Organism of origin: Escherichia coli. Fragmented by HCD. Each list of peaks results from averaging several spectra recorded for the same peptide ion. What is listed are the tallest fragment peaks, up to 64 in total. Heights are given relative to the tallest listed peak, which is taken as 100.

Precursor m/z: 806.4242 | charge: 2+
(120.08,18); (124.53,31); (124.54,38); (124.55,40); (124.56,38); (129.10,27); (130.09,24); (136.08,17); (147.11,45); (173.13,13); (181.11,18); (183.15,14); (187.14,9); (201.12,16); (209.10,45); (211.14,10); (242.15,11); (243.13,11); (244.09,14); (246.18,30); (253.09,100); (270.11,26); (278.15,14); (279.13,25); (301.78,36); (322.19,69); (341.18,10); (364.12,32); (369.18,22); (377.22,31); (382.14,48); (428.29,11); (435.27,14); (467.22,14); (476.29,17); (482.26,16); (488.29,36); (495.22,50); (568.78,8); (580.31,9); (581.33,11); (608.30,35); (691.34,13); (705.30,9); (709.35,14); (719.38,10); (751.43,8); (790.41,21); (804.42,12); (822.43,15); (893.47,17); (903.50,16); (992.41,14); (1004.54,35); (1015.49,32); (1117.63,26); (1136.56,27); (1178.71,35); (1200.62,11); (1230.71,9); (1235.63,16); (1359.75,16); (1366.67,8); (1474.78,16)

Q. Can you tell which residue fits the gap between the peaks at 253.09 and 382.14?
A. A difference of 129.05 is observed; it matches glutamate (E), residue mass 129.04.

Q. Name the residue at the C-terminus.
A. K, lysine.

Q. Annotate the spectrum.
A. 147.11 is y1 +K; 246.18 is y2 +V; 377.22 is y3 +M; 476.29 is y4 +V; 719.38 is y6 +NE; 790.41 is y7 +A; 903.50 is y8 +L; 1004.54 is y9 +T; 1117.63 is y10 +L; 1230.71 is y11 +L; 1359.75 is y12 +E; 1474.78 is y13 +D; 253.09 is b2 +HD; 382.14 is b3 +E; 495.22 is b4 +L; 608.30 is b5 +L; 709.35 is b6 +T; 822.43 is b7 +L; 893.47 is b8 +A; 1136.56 is b10 +NE; 568.78 is b10++; 1235.63 is b11 +V; 1366.67 is b12 +M; 129.10 is y1-H2O; 130.09 is y1-NH3; 364.12 is b3-H2O; 691.34 is b6-H2O; 804.42 is b7-H2O; 467.22 is a4; 580.31 is a5; 243.13 is internal EL; 244.09 is internal NE

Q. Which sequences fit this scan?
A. HDELLTLANEVMVK - very high, 99%

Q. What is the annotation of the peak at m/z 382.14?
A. At m/z 382.14: b3, corresponding to the first 3 residues (HDE), charge 1+.